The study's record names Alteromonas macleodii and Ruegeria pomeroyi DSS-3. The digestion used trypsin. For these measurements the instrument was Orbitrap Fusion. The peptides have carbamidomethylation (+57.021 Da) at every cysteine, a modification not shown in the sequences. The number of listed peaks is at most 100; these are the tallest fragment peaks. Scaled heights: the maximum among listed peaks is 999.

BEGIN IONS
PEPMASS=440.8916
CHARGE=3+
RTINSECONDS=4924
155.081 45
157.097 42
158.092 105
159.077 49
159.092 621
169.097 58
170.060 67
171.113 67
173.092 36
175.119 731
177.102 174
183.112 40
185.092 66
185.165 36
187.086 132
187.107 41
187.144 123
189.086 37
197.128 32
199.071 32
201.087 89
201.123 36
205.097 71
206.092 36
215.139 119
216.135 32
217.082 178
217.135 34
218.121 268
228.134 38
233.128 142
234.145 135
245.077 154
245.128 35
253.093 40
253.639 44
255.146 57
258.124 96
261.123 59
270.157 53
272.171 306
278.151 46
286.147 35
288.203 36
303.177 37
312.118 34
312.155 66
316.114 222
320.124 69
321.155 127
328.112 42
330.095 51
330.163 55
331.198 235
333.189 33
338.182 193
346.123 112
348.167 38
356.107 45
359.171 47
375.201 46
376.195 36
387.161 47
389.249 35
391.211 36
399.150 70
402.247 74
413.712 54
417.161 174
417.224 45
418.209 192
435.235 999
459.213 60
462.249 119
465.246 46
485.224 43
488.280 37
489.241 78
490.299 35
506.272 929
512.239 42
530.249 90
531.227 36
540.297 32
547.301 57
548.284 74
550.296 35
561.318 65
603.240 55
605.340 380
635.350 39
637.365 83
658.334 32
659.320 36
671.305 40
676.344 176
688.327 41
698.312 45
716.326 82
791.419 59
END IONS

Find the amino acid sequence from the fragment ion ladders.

The 3+ precursor ion, m/z 440.8916, has neutral mass 1319.653 Da.

y ions: C-terminus first, starting mass water plus a proton (19.018):
y1 175.119: +156.101 = R
y2 338.182: +163.063 = Y
y3 435.235: +97.053 = P
y4 506.272: +71.037 = A
y5 605.340: +99.068 = V
y6 791.419: +186.079 = W
Last y ion to MH+: 529.24 = an open gap

We read the b series from the N-terminus, starting from a proton (1.007):
b2 215.139: +214.132 = a gap that could be L/I + T
b3 330.163: +115.024 = D
b4 459.213: +129.050 = E
b5 530.249: +71.036 = A
b6 716.326: +186.077 = W

Together the steps give [214.132]DEAWVAPYR, with each open stretch written as its mass.

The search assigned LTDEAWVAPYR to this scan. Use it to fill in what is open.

214.132 = LT (calculated 214.132)
The whole peptide comes to 1319.651 Da, against 1319.653 measured.

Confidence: firm
Identified fragments: 158.092 [y1-NH3], 159.092 [imm W], 169.097 [int(AP)], 171.113 [int(VA)], 173.092 [int(EA-CO)], 175.119 [y1], 187.144 [a2], 189.086 [int(TD-CO)], 197.128 [b2-H2O], 199.071 [int(TD-H2O)], 201.087 [int(EA)], 215.139 [b2], 217.082 [int(TD)], 218.121 [y3++], 233.128 [int(PY-CO)], 245.077 [int(DE)], 245.128 [y4-NH3++], 253.639 [y4++], 258.124 [int(AW)], 261.123 [int(PY)], 303.177 [y5++], 312.155 [b3-H2O], 316.114 [int(DEA)], 321.155 [y2-NH3], 328.112 [int(TDE-H2O)], 330.163 [b3], 338.182 [y2], 346.123 [int(TDE)], 417.161 [int(TDEA)], 417.224 [y3-H2O], 418.209 [y3-NH3], 435.235 [y3], 459.213 [b4], 489.241 [y4-NH3], 506.272 [y4], 512.239 [b5-H2O], 530.249 [b5], 605.340 [y5], 688.327 [a6], 698.312 [b6-H2O], 716.326 [b6], 791.419 [y6]